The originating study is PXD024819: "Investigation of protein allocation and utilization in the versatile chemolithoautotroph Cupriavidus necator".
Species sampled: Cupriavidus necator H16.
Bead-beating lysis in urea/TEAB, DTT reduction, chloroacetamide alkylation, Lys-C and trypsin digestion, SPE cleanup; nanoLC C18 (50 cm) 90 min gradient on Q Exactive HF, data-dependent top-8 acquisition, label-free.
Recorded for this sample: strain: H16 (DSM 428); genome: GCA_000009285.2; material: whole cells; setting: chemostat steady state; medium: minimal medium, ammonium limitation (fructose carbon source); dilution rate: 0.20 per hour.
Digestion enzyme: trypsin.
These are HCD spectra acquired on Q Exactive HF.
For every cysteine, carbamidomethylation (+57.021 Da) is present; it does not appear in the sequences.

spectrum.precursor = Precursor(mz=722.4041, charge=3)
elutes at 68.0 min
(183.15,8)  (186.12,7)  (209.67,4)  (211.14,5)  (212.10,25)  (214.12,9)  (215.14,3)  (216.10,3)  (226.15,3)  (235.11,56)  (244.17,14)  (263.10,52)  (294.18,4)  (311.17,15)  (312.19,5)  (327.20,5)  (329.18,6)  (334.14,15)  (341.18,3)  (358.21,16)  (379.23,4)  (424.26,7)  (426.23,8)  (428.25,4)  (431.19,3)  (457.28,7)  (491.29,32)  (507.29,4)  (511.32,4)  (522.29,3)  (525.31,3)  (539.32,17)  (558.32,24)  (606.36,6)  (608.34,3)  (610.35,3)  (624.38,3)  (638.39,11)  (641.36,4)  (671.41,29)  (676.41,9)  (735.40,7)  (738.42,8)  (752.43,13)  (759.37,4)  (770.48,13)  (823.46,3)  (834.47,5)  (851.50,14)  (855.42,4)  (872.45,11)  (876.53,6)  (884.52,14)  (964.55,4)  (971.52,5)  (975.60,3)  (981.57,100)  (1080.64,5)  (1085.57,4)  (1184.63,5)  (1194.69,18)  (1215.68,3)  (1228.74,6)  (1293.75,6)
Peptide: DFAPITNLVNVPNVLTVNPK
Estimated probability: 99%
Modifications: none
Theoretical neutral mass: 2164.1892 Da
Matched intensity: 86%
Cleavages seen: 15 of 19
Precursor neutral mass: 2164.190 Da
Order taken from the database: D1-F2, I5-N7, P19-K20
Fragment annotation: 183.15 internal PI-CO, 186.12 internal VN-CO, 211.14 internal PI, 212.10 internal PN, 214.12 internal VN, 215.14 internal IT, 216.10 internal TN, 226.15 y2-H2O+, 235.11 a2+, 244.17 y2+, 263.10 b2+, 294.18 internal PIT-H2O, 311.17 internal NVP, 312.19 internal PIT, 327.20 y6-H2O++, 329.18 internal ITN, 334.14 b3+, 341.18 y3-NH3+, 358.21 y3+, 424.26 internal PNVL, 426.23 internal PITN, 428.25 internal TNLV, 431.19 b4+, 457.28 y4+, 491.29 y9++, 525.31 internal PNVLT, 539.32 internal PITNL, 558.32 y5+, 638.39 internal PITNLV, 671.41 y6+, 752.43 y14-NH3++, 759.37 b7+, 770.48 y7+, 855.42 b8-NH3+, 872.45 b8+, 884.52 y8+, 964.55 y9-NH3+, 971.52 b9+, 981.57 y9+, 1080.64 y10+, 1085.57 b10+, 1184.63 b11+, 1194.69 y11+, 1293.75 y12+